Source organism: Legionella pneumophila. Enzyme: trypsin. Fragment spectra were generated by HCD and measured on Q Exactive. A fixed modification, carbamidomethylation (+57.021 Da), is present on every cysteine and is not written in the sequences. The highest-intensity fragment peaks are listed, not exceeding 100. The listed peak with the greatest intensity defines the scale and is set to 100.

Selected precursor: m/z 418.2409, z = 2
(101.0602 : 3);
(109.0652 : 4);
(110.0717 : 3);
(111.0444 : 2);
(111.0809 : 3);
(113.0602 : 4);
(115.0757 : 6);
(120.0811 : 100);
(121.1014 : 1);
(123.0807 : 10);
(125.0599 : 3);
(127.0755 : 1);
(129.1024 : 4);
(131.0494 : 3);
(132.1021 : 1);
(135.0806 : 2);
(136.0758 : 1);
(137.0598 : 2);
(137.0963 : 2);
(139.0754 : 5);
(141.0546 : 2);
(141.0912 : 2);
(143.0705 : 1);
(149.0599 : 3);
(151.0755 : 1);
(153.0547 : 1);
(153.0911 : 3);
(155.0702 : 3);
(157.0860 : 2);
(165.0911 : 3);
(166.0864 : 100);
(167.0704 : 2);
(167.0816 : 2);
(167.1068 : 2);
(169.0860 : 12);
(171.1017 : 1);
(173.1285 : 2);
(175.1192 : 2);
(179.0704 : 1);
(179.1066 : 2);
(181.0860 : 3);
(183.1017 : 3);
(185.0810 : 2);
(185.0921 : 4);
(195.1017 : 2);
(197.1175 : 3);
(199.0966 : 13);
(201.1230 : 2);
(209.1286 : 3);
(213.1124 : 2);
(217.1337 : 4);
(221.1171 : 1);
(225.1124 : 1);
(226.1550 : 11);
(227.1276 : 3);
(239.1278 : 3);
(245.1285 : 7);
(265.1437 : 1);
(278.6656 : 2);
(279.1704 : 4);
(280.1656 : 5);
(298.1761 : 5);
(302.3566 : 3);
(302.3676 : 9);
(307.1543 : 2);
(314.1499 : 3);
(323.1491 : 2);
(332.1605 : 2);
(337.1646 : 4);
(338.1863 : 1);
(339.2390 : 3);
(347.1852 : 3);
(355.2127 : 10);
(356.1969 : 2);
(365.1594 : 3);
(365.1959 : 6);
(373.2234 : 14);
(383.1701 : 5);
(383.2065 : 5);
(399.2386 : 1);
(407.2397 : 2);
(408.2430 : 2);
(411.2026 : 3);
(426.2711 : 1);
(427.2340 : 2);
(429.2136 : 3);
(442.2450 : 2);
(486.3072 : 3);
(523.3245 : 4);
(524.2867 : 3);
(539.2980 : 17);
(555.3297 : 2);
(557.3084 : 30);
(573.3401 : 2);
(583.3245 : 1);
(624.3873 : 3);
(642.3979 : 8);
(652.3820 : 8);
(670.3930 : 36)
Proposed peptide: KPFPSIF
Confidence: 85%
Runners-up: none close
PTMs: none
Elemental formula: C43H62N8O9
Calculated monoisotopic mass: 834.4640 Da
Mass error: +3.9 ppm
Observed mass: 834.467 Da
Order not shown by the fragments: K1-P2, P4-S5
Peak annotations:
* 166.0864 = y1 +F
* 279.1704 = y2 +I
* 226.1550 = b2 +KP
* 373.2234 = b3 +F
* 557.3084 = b5 +PS
* 670.3930 = b6 +I
* 209.1286 = b2-17
* 355.2127 = b3-18
* 356.1969 = b3-17
* 227.1276 = b4-17(2+)
* 539.2980 = b5-18
* 652.3820 = b6-18
* 642.3979 = a6
* 167.0816 = int(PS-18)
* 173.1285 = int(SI-28)
* 185.0921 = int(PS)
* 201.1230 = int(SI)
* 217.1337 = int(PF-28)
* 245.1285 = int(PF)
* 280.1656 = int(PSI-18)
* 298.1761 = int(PSI)
* 314.1499 = int(FPS-18)
* 332.1605 = int(FPS)
* 429.2136 = int(PFPS)
* 120.0811 = immonium F